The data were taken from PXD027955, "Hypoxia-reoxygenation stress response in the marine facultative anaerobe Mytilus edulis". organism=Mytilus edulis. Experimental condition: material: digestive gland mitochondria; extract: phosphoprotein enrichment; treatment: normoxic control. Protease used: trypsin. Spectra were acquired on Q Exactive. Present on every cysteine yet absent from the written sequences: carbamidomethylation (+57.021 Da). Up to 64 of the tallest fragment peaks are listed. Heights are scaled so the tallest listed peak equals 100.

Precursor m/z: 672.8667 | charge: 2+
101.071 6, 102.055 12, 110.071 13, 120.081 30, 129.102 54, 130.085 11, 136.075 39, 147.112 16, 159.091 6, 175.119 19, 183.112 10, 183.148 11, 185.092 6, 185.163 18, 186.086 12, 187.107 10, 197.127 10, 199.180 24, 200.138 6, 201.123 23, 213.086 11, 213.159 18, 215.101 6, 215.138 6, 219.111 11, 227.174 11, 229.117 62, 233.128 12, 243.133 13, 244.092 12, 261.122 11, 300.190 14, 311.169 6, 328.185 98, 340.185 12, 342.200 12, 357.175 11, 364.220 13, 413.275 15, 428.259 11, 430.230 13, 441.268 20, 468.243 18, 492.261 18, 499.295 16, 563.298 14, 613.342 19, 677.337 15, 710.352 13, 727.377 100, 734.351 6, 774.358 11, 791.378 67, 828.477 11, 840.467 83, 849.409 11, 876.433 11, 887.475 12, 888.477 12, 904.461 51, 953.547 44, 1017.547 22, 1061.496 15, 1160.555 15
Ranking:
- LDVLINNAGIM[Oxidation]R, 99%
Modifications: oxidation on M11; Chemical formula: C57H101N17O18S; Precursor error: -3.2 ppm; Intensity explained: 55%; Bonds covered: 8 of 11; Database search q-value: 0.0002; Protein match: RDH12 (MEDL_23964, A0A8S3RU06); Protein's organism: Mytilus edulis
Fragment assignments: 175.119: y1, 201.123: a2, 229.117: b2, 300.190: a3, 328.185: b3, 413.275: a4, 428.259: y4-CH4SO, 441.268: b4, 492.261: y4, 499.295: y5-CH4SO, 563.298: y5, 613.342: y6-CH4SO, 677.337: y6, 727.377: y7-CH4SO, 774.358: y7-NH3, 791.378: y7, 840.467: y8-CH4SO, 904.461: y8, 953.547: y9-CH4SO, 1017.547: y9